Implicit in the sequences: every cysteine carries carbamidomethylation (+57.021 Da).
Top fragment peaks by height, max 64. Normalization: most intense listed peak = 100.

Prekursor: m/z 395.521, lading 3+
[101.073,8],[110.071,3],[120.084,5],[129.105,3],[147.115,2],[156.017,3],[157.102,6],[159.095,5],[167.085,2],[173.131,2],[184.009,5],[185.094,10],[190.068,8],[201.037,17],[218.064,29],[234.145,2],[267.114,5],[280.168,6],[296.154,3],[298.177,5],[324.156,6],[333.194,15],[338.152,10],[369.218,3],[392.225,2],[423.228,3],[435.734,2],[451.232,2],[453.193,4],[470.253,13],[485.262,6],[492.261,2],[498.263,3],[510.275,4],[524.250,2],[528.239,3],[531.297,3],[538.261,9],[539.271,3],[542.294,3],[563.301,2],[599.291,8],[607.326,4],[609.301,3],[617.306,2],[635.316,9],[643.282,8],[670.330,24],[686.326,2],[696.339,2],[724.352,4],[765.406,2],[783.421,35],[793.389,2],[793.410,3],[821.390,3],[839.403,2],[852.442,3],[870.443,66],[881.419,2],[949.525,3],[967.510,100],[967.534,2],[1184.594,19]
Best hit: GCPSLAEHWK - 99%
Modifications: only the fixed ones
Chemical formula: C52H77N15O15S
Intensity explained: 67%
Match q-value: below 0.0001
Order taken from the database: G1-C2
Ion assignments:
110.071 → immonium H
129.105 → y1-H2O+
147.115 → y1+
159.095 → immonium W
185.094 → PS internal
190.068 → a2+
218.064 → b2+
280.168 → PSL-H2O internal
298.177 → PSL internal
333.194 → y2+
369.218 → PSLA internal
435.734 → y7++
451.232 → LAEH internal
453.193 → EHW internal
470.253 → y3+
498.263 → PSLAE internal
599.291 → y4+
635.316 → PSLAEH internal
670.330 → y5+
765.406 → y6-H2O+
783.421 → y6+
852.442 → y7-H2O+
870.443 → y7+
967.510 → y8+

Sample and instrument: Digestion protease: trypsin.